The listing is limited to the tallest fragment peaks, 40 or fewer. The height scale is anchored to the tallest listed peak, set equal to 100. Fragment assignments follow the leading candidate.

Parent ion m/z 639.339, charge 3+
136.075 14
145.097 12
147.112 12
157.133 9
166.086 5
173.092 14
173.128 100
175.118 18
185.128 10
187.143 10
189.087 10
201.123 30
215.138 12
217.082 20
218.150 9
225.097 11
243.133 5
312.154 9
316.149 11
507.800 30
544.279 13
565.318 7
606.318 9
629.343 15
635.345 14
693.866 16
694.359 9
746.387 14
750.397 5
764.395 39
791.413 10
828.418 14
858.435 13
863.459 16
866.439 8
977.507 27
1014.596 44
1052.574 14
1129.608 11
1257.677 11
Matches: unidentified
Neutral mass: 1914.995 Da

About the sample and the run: The protein sample was treated with trypsin for digestion. The instrument was Q Exactive HF.